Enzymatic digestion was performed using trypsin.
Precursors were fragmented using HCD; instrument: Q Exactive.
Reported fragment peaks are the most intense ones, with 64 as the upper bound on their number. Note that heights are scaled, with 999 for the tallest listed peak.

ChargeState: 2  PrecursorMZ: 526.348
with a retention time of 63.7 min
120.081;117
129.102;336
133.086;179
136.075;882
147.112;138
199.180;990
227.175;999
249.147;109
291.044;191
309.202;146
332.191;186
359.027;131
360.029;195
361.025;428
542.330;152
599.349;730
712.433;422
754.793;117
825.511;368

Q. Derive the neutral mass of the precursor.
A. Take the m/z, subtract 1.00728, multiply what remains by 2, and you get 1050.681 Da.

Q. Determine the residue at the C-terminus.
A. K, that is, lysine.

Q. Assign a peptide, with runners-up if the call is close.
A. ILLLGPIGAGK [very strong, 99%]

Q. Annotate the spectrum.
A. 129.102 [y1-H2O], 147.112 [y1], 199.180 [a2], 227.175 [b2], 332.191 [y4], 542.330 [y6], 599.349 [y7], 712.433 [y8], 825.511 [y9]

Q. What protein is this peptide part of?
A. Interferon-induced protein 44 (IFI44, Q8TCB0), residues 189 to 199.

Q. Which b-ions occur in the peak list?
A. b2.

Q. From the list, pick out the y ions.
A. y1, y4, y6, y7, y8 and y9.

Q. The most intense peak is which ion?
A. You are looking at b2 at m/z 227.175, which corresponds to the first 2 residues (IL), charge 1+.